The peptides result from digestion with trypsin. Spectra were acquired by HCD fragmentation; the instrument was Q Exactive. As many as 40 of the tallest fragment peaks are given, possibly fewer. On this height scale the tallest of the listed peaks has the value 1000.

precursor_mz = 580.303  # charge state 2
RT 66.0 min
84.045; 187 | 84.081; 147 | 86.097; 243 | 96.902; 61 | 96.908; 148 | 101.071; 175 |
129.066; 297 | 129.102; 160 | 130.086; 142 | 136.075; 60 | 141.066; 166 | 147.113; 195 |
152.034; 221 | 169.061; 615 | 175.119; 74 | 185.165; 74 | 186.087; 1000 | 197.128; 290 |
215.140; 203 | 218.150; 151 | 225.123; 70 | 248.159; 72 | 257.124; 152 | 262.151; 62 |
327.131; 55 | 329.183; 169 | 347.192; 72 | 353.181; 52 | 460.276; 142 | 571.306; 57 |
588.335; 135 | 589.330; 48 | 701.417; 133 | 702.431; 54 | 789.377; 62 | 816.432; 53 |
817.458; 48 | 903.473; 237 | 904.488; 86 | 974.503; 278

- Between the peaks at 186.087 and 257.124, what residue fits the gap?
  The interval measures 71.037 and matches alanine (A), residue mass 71.037.

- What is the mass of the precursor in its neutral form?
  1158.591 Da, from (m/z − 1.00728) × 2.

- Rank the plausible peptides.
  GQASDIQIEAK (99%)

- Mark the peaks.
  186.09 b2+ | 169.06 b2-NH3+ | 86.10 Imm-L/I | 903.47 y8+ | 147.11 y1+ | 84.05 Imm-E-H2O | 101.07 Imm-Q | 329.18 y3-H2O+ | 129.10 y1-H2O+ | 257.12 b3+ | 218.15 y2+ | 84.08 Imm-K-NH3 | 130.09 y1-NH3+ | 460.28 y4+ | 588.34 y5+ | 701.42 y6+ | 347.19 y3+ | 327.13 b4-NH3+

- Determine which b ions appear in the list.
  b2 and b3.

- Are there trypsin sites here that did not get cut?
  No missed cleavages.

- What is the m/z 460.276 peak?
  The ion observed at m/z 460.276 is y4+. It represents the last 4 residues (IEAK), charge 1+.

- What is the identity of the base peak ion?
  m/z 186.087 is due to b2+, that is, the first 2 residues (GQ), charge 1+.